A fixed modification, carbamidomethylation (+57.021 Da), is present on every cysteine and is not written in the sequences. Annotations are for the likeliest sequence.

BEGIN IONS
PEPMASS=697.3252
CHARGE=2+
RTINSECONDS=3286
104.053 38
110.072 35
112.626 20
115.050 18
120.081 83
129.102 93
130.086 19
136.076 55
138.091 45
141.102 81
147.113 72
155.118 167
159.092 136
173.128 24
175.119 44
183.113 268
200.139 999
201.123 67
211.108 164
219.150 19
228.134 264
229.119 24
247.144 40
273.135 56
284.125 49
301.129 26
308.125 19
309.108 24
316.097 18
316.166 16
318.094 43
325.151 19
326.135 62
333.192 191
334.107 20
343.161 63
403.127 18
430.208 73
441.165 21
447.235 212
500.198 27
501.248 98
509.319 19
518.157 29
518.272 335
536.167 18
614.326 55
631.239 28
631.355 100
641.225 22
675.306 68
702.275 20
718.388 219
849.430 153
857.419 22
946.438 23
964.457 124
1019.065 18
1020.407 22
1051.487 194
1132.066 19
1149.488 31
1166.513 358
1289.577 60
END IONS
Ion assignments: 147.113 -> y1, 333.192 -> y2, 447.235 -> y3, 518.272 -> y4, 631.355 -> y5, 718.388 -> y6, 849.430 -> y7, 964.457 -> y8, 1051.487 -> y9, 1166.513 -> y10, 228.134 -> b2, 343.161 -> b3, 129.102 -> y1-H2O, 130.086 -> y1-NH3, 316.166 -> y2-NH3, 430.208 -> y3-NH3, 501.248 -> y4-NH3, 614.326 -> y5-NH3, 946.438 -> y8-H2O, 1149.488 -> y10-NH3, 211.108 -> b2-NH3, 325.151 -> b3-H2O, 326.135 -> b3-NH3, 200.139 -> a2, 173.128 -> internal SI-CO, 183.113 -> internal SI-H2O, 201.123 -> internal SI, 229.119 -> internal LD, 273.135 -> internal NW-CO, 301.129 -> internal NW, 316.097 -> internal SDM-H2O, 318.094 -> internal DSD, 334.107 -> internal SDM, 104.053 -> imm. M, 159.092 -> imm. W
Suggested sequence: NLDSDMSIANWK [0.99]
Molecular formula: C59H92N16O21S
Monoisotopic mass: 1392.6344 Da
Explained intensity: 81%
Backbone bonds with an ion: 10 of 11
Source protein: Transmembrane 9 superfamily member (A0A5K4F0B1)
Location: 206-217
Protein's organism: Schistosoma mansoni
Observed mass: 1392.636 Da
Stretches of unproven order: N1-L2

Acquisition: Taxon: Schistosoma mansoni. Recorded for this sample: material: esophageal fragment; time: adult, 45 days after mouse infection. Peptides were produced with trypsin as the protease.